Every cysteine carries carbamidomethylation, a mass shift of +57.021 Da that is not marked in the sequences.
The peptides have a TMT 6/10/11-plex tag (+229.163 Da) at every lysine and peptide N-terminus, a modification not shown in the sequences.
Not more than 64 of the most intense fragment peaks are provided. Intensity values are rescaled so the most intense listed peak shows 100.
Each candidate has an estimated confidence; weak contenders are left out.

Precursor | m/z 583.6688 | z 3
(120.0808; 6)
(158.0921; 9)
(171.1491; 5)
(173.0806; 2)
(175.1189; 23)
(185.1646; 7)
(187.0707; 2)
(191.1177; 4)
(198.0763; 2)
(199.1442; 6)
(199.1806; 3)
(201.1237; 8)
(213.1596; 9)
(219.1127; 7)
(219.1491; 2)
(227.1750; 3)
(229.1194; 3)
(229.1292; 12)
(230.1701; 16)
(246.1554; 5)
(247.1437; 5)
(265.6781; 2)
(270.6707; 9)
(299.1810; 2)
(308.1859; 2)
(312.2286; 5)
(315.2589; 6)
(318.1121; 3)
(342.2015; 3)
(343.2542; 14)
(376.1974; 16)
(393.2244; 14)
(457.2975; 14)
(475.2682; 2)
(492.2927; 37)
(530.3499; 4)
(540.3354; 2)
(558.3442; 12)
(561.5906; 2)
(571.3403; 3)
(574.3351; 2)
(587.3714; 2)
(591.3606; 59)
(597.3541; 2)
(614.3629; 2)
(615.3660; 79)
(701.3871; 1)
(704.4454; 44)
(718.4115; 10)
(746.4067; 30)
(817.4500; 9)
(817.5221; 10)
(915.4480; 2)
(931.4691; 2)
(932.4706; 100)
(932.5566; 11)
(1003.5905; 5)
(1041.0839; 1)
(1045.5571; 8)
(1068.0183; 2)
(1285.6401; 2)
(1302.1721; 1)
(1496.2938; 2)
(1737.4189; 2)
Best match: INTGMADILVVFAR [confident, 99%]
Modifications: only the fixed ones; Elemental formula: C76[13C]4H134N19[15N]O21S; Error: -0.7 ppm; Matched intensity: 94%; Bond coverage: 13 of 13; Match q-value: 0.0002; Protein: Macrophage metalloelastase (MMP12, P39900); Protein positions: 152-165; Species: Homo sapiens; Stretches of unproven order: none
Labelled peaks:
(120.0808; 6) "imm. F"
(158.0921; 9) "y1-NH3"
(171.1491; 5) "internal VV-CO"
(173.0806; 2) "none"
(175.1189; 23) "y1"
(185.1646; 7) "internal LV-CO"
(187.0707; 2) "internal AD"
(191.1177; 4) "internal FA-CO"
(198.0763; 2) "none"
(199.1442; 6) "internal VV"
(199.1806; 3) "internal IL-CO"
(201.1237; 8) "internal DI-CO"
(213.1596; 9) "internal LV"
(219.1127; 7) "internal FA"
(219.1491; 2) "internal VF-CO"
(227.1750; 3) "internal IL"
(229.1194; 3) "internal DI"
(229.1292; 12) "y2-NH3"
(230.1701; 16) "cleaved tag"
(246.1554; 5) "y2"
(247.1437; 5) "internal VF"
(265.6781; 2) "none"
(270.6707; 9) "none"
(299.1810; 2) "none"
(308.1859; 2) "none"
(312.2286; 5) "internal LVV"
(315.2589; 6) "a1"
(318.1121; 3) "internal MAD"
(342.2015; 3) "internal DIL"
(343.2542; 14) "b1"
(376.1974; 16) "y3-NH3"
(393.2244; 14) "y3"
(457.2975; 14) "b2"
(475.2682; 2) "y4-NH3"
(492.2927; 37) "y4"
(530.3499; 4) "a3"
(540.3354; 2) "b3-H2O"
(558.3442; 12) "b3"
(561.5906; 2) "none"
(571.3403; 3) "none"
(574.3351; 2) "y5-NH3"
(587.3714; 2) "a4"
(591.3606; 59) "y5"
(597.3541; 2) "b4-H2O"
(614.3629; 2) "none"
(615.3660; 79) "b4"
(701.3871; 1) "none"
(704.4454; 44) "y6"
(718.4115; 10) "a5"
(746.4067; 30) "b5"
(817.4500; 9) "b6"
(817.5221; 10) "y7"
(915.4480; 2) "b7-NH3"
(931.4691; 2) "none"
(932.4706; 100) "b7"
(932.5566; 11) "y8"
(1003.5905; 5) "y9"
(1041.0839; 1) "none"
(1045.5571; 8) "b8"
(1068.0183; 2) "none"
(1285.6401; 2) "none"
(1302.1721; 1) "none"
(1496.2938; 2) "none"
(1737.4189; 2) "none"

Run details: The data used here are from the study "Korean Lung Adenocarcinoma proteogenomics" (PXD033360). The analysed material came from Homo sapiens. The sample: material: lung tissue; clinical group: never-smoker lung adenocarcinoma without EGFR or ALK alteration; extract: tryptic peptides, high-pH reversed-phase fraction, global proteome; fraction: 24. The proteins had been digested by trypsin. Instrument: Q Exactive; fragmentation: HCD.